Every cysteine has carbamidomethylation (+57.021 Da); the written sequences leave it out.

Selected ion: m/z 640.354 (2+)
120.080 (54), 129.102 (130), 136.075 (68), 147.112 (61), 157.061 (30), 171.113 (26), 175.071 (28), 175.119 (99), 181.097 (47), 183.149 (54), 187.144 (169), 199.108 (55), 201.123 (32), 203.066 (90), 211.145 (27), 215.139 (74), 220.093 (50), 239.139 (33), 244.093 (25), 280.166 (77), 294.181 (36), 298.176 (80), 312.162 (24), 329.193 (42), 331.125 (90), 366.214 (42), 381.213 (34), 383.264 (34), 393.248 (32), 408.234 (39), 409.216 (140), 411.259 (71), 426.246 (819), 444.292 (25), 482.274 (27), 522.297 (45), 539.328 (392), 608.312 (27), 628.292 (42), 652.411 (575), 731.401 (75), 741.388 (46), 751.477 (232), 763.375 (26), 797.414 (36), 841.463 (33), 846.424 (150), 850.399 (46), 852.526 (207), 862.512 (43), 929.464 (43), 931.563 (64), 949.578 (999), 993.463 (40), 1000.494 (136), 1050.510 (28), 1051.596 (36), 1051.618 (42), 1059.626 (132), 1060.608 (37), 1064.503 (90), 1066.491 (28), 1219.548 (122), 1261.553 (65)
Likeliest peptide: not identified
Observed mass: 1278.693 Da

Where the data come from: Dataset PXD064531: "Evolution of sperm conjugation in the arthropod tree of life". The sample: organism: Cuerna striata; material: spermatostyles (pooled from several males); extract: SDS-PAGE gel slice, in-gel tryptic digest; fraction: gel slice 2. The proteins were cleaved with trypsin. The measurements were made on Orbitrap Fusion Lumos.